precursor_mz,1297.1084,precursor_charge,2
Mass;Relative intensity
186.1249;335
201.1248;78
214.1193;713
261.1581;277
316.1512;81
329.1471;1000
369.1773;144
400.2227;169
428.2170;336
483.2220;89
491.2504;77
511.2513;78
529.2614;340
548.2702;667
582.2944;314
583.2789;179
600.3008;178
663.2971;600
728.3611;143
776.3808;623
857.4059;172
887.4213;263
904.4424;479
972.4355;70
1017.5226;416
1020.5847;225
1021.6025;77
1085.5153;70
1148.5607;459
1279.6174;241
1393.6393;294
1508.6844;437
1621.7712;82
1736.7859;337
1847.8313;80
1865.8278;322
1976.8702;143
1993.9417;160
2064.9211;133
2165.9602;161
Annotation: 261.1581 [y2 +NK], 491.2504 [y4 +TE], 548.2702 [y5 +G], 663.2971 [y6 +D], 776.3808 [y7 +L], 904.4424 [y8 +Q], 1017.5226 [y9 +L], 1148.5607 [y10 +M], 1279.6174 [y11 +M], 1393.6393 [y12 +N], 1508.6844 [y13 +D], 1621.7712 [y14 +I], 1736.7859 [y15 +D], 1865.8278 [y16 +E], 2064.9211 [y18 +AQ], 2165.9602 [y19 +T], 214.1193 [b2 +NV], 329.1471 [b3 +D], 428.2170 [b4 +V], 529.2614 [b5 +T], 600.3008 [b6 +A], 728.3611 [b7 +Q], 857.4059 [b8 +E], 972.4355 [b9 +D], 1085.5153 [b10 +I], 887.4213 [y8-NH3], 1847.8313 [y16-H2O], 1976.8702 [y17-NH3], 511.2513 [b5-H2O], 582.2944 [b6-H2O], 583.2789 [b6-NH3], 186.1249 [a2], 400.2227 [a4], 201.1248 [int. VT], 316.1512 [int. DVT]
Matches:
- NVDVTAQEDIDNMMLQLDGTENK, probability 90%
PTMs: none; Molecular formula: C105H173N29O43S2; Theoretical neutral mass: 2592.1683 Da; Mass error: +13.1 ppm; Intensity explained: 94%; Backbone bonds with an ion: 19 of 22; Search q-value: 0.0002; Protein: Enolase (NEMVEDRAFT_v1g229475, A7S5Z0); Protein's organism: Nematostella vectensis; Observed mass: 2592.202 Da

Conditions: In terms of species, the sample is from Nematostella vectensis. Experimental condition: material: whole polyps (3 females pooled); strain: North Carolina population; treatment: control (20 °C, normal conditions). The protease used was trypsin. Fragmentation by HCD; spectra measured on Q Exactive.